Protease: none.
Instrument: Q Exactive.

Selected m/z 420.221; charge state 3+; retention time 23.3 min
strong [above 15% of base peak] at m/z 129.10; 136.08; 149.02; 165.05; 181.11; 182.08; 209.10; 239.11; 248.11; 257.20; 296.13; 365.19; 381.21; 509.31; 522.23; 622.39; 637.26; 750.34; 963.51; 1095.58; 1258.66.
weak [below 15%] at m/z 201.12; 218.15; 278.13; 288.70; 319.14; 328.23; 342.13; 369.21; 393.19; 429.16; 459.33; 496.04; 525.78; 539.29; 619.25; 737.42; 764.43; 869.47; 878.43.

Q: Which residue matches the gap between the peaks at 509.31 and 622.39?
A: Subtraction gives 113.08, which matches the residue mass of leucine or isoleucine (L/I) (113.08).

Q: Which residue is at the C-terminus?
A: Tyrosine (Y)

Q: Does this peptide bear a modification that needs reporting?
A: Nope.

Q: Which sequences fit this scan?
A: HASPEDIKKAY
Confidence in the match: 0.99

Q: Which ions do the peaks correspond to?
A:
- 136.08: imm Y
- 181.11: a(2)
- 182.08: y(1)
- 209.10: b(2)
- 257.20: KK internal
- 278.13: b(3)-18
- 296.13: b(3)
- 328.23: KKA internal
- 342.13: PED internal
- 365.19: a(4)
- 369.21: y(6)^2
- 381.21: y(3)
- 393.19: b(4)
- 429.16: SPED internal
- 509.31: y(4)
- 522.23: b(5)
- 525.78: y(9)^2
- 539.29: b(10)^2
- 619.25: b(6)-18
- 622.39: y(5)
- 637.26: b(6)
- 737.42: y(6)
- 750.34: b(7)
- 878.43: b(8)
- 963.51: y(8)